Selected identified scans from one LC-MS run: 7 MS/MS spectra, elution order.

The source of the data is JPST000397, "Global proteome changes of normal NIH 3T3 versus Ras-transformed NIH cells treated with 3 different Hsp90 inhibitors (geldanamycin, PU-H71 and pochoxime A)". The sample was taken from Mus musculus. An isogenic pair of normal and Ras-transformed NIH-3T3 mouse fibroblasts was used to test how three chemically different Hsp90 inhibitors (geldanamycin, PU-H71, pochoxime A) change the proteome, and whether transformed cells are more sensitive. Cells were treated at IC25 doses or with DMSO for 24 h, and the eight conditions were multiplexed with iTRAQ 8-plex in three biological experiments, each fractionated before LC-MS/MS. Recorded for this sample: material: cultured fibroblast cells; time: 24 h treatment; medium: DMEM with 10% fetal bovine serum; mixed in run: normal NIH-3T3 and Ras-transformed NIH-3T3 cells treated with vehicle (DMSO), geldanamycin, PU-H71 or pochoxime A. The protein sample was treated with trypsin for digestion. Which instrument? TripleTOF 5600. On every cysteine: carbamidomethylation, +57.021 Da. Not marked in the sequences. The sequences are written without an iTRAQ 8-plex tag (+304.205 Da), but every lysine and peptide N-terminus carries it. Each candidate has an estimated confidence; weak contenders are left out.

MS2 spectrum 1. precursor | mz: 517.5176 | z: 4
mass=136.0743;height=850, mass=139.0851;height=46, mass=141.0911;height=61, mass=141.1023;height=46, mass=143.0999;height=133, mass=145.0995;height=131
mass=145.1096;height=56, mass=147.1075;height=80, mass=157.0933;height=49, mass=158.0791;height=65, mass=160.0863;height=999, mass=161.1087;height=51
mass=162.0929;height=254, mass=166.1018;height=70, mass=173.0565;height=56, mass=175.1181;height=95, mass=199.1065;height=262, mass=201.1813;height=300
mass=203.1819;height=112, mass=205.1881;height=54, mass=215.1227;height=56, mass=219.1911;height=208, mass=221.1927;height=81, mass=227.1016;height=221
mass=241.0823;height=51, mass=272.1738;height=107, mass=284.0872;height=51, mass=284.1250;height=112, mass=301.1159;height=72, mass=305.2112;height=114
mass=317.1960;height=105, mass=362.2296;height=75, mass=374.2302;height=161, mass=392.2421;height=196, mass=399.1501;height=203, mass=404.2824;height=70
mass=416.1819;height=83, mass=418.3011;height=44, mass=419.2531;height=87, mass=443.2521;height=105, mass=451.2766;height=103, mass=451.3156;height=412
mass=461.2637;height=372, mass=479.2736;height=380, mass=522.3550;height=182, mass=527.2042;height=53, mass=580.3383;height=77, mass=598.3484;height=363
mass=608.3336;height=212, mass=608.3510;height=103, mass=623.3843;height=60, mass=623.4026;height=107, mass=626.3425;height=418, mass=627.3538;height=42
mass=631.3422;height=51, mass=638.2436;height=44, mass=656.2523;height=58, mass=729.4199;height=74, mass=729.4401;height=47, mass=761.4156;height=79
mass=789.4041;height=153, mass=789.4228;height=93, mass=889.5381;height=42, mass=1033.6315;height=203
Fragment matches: 451.3156 y(1) +K, 522.3550 y(2) +A, 623.4026 y(3) +T, 392.2421 b(1) +S, 479.2736 b(2) +S, 626.3425 b(3) +F, 789.4041 b(4) +Y, 461.2637 b(2)-H2O, 608.3336 b(3)-H2O, 451.2766 a(2), 598.3484 a(3), 284.1250 PEG internal, 399.1501 PEGD internal, 527.2042 PEGDQ internal, 656.2523 PEGDQE internal, 136.0743 imm. Y, 305.2112 intact tag
Top hit: SSFYPEGDQETAK - firm, 99%
Elemental formula: C77[13C]14H139N21[15N]2O31
Intensity explained: 44%
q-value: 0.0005
Measured neutral mass: 2066.041 Da

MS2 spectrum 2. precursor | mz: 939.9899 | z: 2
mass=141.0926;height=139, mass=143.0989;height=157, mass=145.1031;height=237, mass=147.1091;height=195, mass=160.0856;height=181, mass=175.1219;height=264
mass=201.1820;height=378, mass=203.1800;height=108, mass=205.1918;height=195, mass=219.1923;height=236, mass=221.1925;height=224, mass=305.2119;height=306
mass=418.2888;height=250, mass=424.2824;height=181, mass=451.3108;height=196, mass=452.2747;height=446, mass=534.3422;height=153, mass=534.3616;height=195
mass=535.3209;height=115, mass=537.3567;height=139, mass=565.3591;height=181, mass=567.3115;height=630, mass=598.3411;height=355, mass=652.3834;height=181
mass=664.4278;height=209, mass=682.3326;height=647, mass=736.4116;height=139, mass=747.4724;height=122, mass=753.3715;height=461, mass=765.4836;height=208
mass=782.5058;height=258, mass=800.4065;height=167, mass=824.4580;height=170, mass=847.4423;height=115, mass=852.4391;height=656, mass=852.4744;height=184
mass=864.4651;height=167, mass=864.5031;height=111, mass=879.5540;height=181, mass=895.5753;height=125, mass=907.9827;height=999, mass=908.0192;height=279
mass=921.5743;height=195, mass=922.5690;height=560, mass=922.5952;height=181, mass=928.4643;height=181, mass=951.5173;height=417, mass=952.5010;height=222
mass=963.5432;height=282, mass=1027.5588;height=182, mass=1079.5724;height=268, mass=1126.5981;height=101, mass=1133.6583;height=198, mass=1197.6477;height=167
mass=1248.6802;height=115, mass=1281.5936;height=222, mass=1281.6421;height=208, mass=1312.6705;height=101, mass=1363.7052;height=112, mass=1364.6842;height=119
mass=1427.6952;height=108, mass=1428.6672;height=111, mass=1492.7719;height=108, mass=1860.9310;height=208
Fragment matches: 451.3108 y(1) +K, 800.4065 y(4) +SDM[+15.9949], 928.4643 y(5) +Q, 1027.5588 y(6) +V, 1126.5981 y(7) +V, 1197.6477 y(8) +A, 1312.6705 y(9) +D, 1427.6952 y(10) +D, 452.2747 b(1) +F, 567.3115 b(2) +D, 682.3326 b(3) +D, 753.3715 b(4) +A, 852.4391 b(5) +V, 951.5173 b(6) +V, 1079.5724 b(7) +Q, 1281.6421 b(9) +SD, 1428.6672 b(10) +M[+15.9949], 736.4116 y(4)-CH4SO, 963.5432 y(6)-CH4SO, 1248.6802 y(9)-CH4SO, 1363.7052 y(10)-CH4SO, 424.2824 a(1), 305.2119 intact tag
Top hit: FDDAVVQSDM[+15.9949]K - firm, 99%
Elemental formula: C67[13C]14H131N19[15N]2O27S
Intensity explained: 41%
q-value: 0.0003
Measured neutral mass: 1877.965 Da

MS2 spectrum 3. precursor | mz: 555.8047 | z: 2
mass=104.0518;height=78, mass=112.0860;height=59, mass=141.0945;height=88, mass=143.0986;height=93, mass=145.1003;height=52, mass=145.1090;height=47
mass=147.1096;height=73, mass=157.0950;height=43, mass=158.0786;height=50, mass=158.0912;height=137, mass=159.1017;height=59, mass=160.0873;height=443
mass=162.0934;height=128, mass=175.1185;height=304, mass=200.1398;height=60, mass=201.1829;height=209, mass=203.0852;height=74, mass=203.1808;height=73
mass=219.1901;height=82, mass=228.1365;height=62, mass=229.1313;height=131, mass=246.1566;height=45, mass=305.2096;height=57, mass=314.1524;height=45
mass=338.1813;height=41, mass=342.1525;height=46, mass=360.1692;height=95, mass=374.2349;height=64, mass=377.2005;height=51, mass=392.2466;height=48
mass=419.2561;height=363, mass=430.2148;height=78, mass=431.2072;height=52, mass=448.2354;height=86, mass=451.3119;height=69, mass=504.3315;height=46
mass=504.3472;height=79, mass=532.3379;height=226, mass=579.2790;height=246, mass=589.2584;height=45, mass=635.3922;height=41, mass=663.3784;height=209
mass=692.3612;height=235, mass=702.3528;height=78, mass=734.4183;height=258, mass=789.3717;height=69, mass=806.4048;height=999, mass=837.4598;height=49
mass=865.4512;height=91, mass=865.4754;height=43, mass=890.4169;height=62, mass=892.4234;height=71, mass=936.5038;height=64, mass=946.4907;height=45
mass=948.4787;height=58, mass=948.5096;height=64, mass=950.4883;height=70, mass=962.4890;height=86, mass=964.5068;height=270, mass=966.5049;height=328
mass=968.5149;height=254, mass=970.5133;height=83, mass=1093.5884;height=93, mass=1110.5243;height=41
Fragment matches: 175.1185 y(1) +R, 246.1566 y(2) +A, 377.2005 y(3) +M, 448.2354 y(4) +A, 579.2790 y(5) +M, 692.3612 y(6) +L, 419.2561 b(1) +N, 532.3379 b(2) +L, 663.3784 b(3) +M, 734.4183 b(4) +A, 865.4512 b(5) +M, 936.5038 b(6) +A, 158.0912 y(1)-NH3, 229.1313 y(2)-NH3, 360.1692 y(3)-NH3, 431.2072 y(4)-NH3, 504.3472 a(2), 635.3922 a(3), 837.4598 a(5), 104.0518 imm. M, 112.0860 imm. R-NH3
Top hit: NLMAMAR - firm, 99%
Elemental formula: C39[13C]7H83N14[15N]O12S2
Intensity explained: 37%
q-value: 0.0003
Measured neutral mass: 1109.595 Da

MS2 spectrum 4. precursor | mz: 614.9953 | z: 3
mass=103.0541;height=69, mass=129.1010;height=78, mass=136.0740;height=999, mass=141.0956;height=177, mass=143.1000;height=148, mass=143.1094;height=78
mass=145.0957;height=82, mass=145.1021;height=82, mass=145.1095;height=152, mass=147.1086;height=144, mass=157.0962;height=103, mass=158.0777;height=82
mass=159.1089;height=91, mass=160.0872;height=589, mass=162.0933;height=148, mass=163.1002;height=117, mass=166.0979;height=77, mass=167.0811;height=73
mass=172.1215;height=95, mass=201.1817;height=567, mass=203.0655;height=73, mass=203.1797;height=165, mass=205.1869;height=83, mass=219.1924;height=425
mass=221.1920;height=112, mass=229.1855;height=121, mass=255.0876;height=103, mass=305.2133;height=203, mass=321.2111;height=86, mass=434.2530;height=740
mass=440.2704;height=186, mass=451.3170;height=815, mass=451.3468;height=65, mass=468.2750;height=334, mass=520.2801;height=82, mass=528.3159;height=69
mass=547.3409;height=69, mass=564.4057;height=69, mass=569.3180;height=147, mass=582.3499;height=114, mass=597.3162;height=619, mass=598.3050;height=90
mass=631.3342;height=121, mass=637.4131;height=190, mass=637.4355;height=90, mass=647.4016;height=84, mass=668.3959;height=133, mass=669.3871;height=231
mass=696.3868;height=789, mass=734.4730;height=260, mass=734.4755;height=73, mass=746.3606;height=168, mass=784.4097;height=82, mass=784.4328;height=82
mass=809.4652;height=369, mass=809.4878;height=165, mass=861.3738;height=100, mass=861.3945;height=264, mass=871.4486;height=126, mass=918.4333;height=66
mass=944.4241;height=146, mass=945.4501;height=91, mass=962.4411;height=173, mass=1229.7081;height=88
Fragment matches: 451.3170 y(1) +K, 582.3499 y(2) +M, 669.3871 y(3) +S, 784.4097 y(4) +D, 871.4486 y(5) +S, 434.2530 b(1) +E, 597.3162 b(2) +Y, 696.3868 b(3) +V, 809.4652 b(4) +L, 569.3180 a(2), 668.3959 a(3), 203.0655 SD internal, 136.0740 imm. Y, 305.2133 intact tag
Top hit: EYVLYSDSMK - firm, 99%
Elemental formula: C69[13C]14H131N17[15N]2O25S
Intensity explained: 43%
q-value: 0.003
Measured neutral mass: 1841.964 Da

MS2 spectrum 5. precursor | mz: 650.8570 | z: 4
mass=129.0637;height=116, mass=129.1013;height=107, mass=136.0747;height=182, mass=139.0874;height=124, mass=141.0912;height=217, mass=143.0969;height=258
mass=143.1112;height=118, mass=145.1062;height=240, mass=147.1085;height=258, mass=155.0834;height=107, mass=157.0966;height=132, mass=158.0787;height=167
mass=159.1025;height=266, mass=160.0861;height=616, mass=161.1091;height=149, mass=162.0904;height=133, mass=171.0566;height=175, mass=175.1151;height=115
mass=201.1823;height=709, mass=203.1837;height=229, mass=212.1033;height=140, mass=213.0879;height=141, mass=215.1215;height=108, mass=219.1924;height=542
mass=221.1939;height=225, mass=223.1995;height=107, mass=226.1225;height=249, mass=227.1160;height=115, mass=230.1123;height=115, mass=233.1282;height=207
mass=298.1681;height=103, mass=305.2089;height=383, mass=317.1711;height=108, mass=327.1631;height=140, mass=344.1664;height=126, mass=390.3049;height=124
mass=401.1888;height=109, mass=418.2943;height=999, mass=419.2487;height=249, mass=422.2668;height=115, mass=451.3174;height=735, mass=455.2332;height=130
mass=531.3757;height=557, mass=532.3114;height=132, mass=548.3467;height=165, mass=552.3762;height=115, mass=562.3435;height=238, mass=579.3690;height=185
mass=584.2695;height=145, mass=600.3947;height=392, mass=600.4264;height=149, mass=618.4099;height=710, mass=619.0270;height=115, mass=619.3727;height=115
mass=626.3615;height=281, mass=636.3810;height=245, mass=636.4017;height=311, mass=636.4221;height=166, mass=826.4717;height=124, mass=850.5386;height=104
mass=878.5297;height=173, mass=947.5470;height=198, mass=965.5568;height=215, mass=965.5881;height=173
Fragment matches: 451.3174 y(1) +K, 579.3690 y(2) +Q, 636.4017 y(3) +G, 418.2943 b(1) +L, 531.3757 b(2) +L, 618.4099 b(3) +S, 878.5297 b(5) +PY, 965.5568 b(6) +S, 562.3435 y(2)-NH3, 619.3727 y(3)-NH3, 600.3947 b(3)-H2O, 947.5470 b(6)-H2O, 390.3049 a(1), 327.1631 PQT internal, 136.0747 imm. Y, 305.2089 intact tag
Top hit: LLSPYSPQTQETDSIGQK - good, 90%
Elemental formula: C100[13C]14H186N28[15N]2O38
Intensity explained: 38%
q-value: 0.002
Measured neutral mass: 2599.399 Da

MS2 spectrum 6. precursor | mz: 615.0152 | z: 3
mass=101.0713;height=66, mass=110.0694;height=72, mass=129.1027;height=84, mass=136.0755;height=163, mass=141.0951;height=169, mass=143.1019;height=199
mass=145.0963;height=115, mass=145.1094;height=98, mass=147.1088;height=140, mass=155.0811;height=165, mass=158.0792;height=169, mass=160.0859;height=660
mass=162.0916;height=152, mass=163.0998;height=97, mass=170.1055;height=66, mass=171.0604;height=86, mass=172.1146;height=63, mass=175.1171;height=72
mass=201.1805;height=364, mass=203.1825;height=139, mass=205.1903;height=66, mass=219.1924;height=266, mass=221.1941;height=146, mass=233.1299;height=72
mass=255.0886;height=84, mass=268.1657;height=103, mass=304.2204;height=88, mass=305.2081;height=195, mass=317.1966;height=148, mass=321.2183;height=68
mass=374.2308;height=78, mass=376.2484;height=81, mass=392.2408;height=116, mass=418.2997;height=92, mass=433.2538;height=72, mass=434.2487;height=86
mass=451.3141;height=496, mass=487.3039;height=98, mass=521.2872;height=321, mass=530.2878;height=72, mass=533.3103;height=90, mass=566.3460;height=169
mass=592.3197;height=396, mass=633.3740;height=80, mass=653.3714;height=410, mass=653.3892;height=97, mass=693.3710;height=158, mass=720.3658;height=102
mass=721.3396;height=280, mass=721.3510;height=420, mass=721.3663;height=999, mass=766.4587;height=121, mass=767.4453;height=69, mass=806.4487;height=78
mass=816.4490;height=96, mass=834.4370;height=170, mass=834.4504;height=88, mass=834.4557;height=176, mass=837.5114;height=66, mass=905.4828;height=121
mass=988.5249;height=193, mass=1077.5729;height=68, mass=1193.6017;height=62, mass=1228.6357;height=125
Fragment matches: 451.3141 y(1) +K, 566.3460 y(2) +D, 653.3714 y(3) +S, 766.4587 y(4) +L, 837.5114 y(5) +A, 392.2408 b(1) +S, 521.2872 b(2) +E, 592.3197 b(3) +A, 721.3663 b(4) +E, 834.4504 b(5) +L, 905.4828 b(6) +A, 1077.5729 b(8) +TA, 816.4490 b(5)-H2O, 988.5249 b(7)-H2O, 693.3710 a(4), 806.4487 a(5)
Top hit: SEAELATALSDK - firm, 99%
Elemental formula: C65[13C]14H135N19[15N]2O28
Intensity explained: 37%
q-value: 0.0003
Measured neutral mass: 1842.024 Da

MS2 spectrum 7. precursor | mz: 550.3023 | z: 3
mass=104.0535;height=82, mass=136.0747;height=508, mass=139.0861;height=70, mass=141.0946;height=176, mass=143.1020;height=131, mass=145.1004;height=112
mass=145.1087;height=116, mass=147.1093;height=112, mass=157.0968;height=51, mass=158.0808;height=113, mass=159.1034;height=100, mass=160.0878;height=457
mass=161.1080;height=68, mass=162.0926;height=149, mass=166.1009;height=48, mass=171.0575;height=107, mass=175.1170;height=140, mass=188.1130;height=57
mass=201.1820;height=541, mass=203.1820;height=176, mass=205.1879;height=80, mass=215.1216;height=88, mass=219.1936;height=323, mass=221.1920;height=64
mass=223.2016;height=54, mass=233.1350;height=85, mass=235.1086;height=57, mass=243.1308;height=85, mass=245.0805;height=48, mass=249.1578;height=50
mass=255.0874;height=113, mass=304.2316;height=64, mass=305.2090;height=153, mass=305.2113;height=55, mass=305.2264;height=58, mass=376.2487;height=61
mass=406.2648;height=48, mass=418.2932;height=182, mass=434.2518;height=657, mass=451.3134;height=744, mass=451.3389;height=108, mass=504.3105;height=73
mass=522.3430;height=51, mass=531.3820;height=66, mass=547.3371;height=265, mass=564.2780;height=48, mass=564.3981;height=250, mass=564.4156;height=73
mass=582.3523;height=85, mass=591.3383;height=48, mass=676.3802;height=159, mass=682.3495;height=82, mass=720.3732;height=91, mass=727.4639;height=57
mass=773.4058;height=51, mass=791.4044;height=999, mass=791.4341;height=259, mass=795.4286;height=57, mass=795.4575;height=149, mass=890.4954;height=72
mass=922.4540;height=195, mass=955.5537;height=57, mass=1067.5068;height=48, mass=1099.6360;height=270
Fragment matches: 451.3134 y(1) +K, 564.3981 y(2) +L, 727.4639 y(3) +Y, 434.2518 b(1) +E, 547.3371 b(2) +L, 676.3802 b(3) +E, 791.4044 b(4) +D, 922.4540 b(5) +M, 773.4058 b(4)-H2O, 1067.5068 b(6)-H2O, 406.2648 a(1), 243.1308 LE internal, 104.0535 imm. M, 136.0747 imm. Y, 305.2113 intact tag
Top hit: ELEDMYLK - firm, 99%
Elemental formula: C60[13C]14H121N15[15N]2O22S
Intensity explained: 42%
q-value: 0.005
Measured neutral mass: 1647.885 Da